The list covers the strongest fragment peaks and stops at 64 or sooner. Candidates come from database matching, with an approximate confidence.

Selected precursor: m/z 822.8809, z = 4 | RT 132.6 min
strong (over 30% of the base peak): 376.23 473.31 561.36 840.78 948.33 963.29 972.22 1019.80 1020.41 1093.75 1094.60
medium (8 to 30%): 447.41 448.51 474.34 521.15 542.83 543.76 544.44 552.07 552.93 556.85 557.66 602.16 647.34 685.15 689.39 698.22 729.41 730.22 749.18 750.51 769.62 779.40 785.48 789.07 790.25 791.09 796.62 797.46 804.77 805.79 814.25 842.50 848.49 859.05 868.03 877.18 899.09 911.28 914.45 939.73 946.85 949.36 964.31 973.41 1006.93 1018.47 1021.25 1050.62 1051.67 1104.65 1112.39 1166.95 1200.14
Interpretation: [+229.1629]-MGQAGS[+79.9663]TISNSHAQPFDFPDDSQNAK[+229.1629]
Confidence in the match: speculative, 30%
Competing matches: [+229.1629]-MGQAGSTISNS[+79.9663]HAQPFDFPDDSQNAK[+229.1629] - speculative, 20%; [+229.1629]-MGQAGSTIS[+79.9663]NSHAQPFDFPDDSQNAK[+229.1629] - speculative, 20%; [+229.1629]-MGQAGST[+79.9663]ISNSHAQPFDFPDDSQNAK[+229.1629] - speculative, 15%
Protein match: Gap junction alpha-1 protein (Gja1, P23242)
Taxon: Mus musculus
Fragment matches (top candidate):
376.23	y1
447.41	y2
561.36	y3
689.39	y4
840.78	b14^2+
1019.80	b17^2+
1093.75	b18^2+

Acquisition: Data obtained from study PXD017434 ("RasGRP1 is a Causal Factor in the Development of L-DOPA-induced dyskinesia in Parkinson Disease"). Sampled organism(s): Mus musculus. The sample: material: striatum; treatment: L-DOPA; extract: phosphopeptide enrichment (Fe-NTA). The protease used was trypsin. Acquisition details: instrument Orbitrap Fusion, fragmentation CID. Fragment m/z values are accurate only to about 0.5.